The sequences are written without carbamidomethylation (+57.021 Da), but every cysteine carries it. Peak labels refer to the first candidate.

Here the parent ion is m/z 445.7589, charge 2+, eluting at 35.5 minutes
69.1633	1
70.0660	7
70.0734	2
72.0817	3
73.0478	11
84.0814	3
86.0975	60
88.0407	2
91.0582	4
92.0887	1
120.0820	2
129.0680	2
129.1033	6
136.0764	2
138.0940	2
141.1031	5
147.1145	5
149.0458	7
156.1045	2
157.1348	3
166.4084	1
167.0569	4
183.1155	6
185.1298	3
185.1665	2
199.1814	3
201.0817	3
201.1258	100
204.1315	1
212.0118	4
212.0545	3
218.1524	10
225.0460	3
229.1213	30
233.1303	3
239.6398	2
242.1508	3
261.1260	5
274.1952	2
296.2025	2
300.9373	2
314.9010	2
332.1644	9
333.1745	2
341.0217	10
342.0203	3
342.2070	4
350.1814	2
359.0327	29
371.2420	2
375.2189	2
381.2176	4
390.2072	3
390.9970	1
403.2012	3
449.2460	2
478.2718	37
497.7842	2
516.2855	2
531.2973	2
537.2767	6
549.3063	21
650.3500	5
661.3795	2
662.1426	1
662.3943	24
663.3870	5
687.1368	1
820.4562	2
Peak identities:
  147.11 y1 +K
  218.15 y2 +A
  381.22 y3 +Y
  478.27 y4 +P
  239.64 y4^2
  549.31 y5 +A
  662.39 y6 +L
  229.12 b2 +DL
  342.21 b3 +L
  129.10 y1-H2O
  88.04 a1
  201.13 a2
  157.13 int(LA-CO)
  185.13 int(LA)
  233.13 int(PY-CO)
  261.13 int(PY)
  332.16 int(APY)
  403.20 int(APYA)
  70.07 imm(P)
  84.08 imm(K-NH3)
  86.10 imm(L/I)
  136.08 imm(Y)
Candidate: DLLAPYAK
How sure: confident, 99%
Modified residues: none; Mass error: +13.8 ppm; Intensity explained: 68%; Backbone bonds with an ion: 6 of 7; Protein: ATP synthase F(1) complex subunit beta, mitochondrial (ATP5F1B, P06576); Location: 191-198; Protein's organism: Homo sapiens; Neutral mass: 889.503 Da; Peptide ends: one end was not made by the enzyme; Stretches of unproven order: D1-L2

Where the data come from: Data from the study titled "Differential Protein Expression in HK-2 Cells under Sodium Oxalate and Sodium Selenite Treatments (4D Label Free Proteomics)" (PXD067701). The biological material was derived from Homo sapiens. The proteins underwent trypsin digestion. Note that the data were acquired on Q Exactive with HCD fragmentation.